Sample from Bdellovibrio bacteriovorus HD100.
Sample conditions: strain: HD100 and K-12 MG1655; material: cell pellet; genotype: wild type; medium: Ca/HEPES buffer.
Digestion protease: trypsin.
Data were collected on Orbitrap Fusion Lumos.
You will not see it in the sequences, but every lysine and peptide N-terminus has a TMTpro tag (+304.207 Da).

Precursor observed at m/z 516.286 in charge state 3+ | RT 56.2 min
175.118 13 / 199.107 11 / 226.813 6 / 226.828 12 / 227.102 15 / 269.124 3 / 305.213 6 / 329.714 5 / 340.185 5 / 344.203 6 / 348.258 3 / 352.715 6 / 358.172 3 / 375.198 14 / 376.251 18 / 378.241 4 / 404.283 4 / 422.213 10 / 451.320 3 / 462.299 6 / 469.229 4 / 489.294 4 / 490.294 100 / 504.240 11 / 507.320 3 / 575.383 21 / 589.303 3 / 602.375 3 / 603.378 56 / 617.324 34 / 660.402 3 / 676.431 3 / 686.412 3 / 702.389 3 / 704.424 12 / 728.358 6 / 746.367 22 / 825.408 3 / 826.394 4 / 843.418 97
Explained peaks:
* 175.118 = y1
* 199.107 = int(TP)
* 227.102 = int(PE)
* 305.213 = whole tag
* 340.185 = int(PEL)
* 348.258 = a1
* 358.172 = y3-NH3
* 375.198 = y3
* 376.251 = b1
* 422.213 = y7++
* 462.299 = a2
* 469.229 = int(PELE)
* 490.294 = b2
* 504.240 = y4
* 575.383 = a3
* 603.378 = b3
* 617.324 = y5
* 676.431 = a4
* 686.412 = b4-H2O
* 704.424 = b4
* 728.358 = y6-H2O
* 746.367 = y6
* 825.408 = y7-H2O
* 826.394 = y7-NH3
* 843.418 = y7
Candidate: ANLTPELEAER
Posterior probability: 99%
Alternative assignments: nothing close
Modifications: only the fixed ones | Chemical formula: C60[13C]7H112N16[15N]2O23 | Monoisotopic mass: 1545.8323 Da | Cleavages seen: 9 of 10 | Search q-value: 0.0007